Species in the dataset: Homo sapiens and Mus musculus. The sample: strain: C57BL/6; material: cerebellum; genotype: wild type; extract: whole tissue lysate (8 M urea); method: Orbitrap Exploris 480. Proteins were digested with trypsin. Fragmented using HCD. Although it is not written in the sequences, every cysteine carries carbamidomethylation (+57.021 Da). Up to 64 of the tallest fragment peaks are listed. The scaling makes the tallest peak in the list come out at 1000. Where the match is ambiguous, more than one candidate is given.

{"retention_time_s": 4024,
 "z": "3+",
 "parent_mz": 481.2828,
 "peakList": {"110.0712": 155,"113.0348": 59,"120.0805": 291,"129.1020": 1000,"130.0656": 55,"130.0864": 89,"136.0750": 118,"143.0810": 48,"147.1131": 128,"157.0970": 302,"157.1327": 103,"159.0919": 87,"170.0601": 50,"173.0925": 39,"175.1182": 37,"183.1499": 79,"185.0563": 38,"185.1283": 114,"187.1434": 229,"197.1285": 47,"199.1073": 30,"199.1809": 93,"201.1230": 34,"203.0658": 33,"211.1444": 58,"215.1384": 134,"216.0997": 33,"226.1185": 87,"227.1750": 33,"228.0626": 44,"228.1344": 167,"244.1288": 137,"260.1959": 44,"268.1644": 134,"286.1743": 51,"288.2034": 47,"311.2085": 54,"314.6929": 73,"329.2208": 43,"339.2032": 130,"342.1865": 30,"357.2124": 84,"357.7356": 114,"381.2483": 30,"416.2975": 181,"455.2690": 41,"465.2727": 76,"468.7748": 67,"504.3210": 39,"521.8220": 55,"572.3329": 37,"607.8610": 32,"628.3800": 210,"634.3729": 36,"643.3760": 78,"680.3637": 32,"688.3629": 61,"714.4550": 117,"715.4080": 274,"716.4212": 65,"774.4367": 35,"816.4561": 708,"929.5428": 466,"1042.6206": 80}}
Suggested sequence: [+43.0058]-IAATILTSPDLRK (probable)
Mods: carbamylation on the N-terminus | Precursor mass error: -2.4 ppm | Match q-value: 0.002 | Source protein: Aspartate aminotransferase, mitochondrial (Got2, P05202) | Protein positions: 326-338 | Species: Mus musculus | Neutral mass: 1440.827 Da | Order not fixed by the main ion series: P9-D10, L11-R12
Fragment matches: 129.10 a1 | 130.09 y1-NH3 | 143.08 internal AA | 147.11 y1 | 157.10 b1 | 173.09 internal AT | 187.14 internal TI-CO | 197.13 internal TI-H2O | 199.18 internal IL-CO | 215.14 internal TI | 226.12 internal AAT-H2O | 227.18 internal IL | 228.13 b2 | 244.13 internal AAT | 268.16 internal ATI-H2O | 286.17 internal ATI | 314.69 y5^2 | 357.21 internal AATI | 416.30 y3 | 465.27 y8^2 | 521.82 y9^2 | 572.33 y10^2 | 607.86 y11^2 | 628.38 y5 | 634.37 y12-H2O^2 | 643.38 y12^2 | 715.41 y6 | 816.46 y7 | 929.54 y8 | 1042.62 y9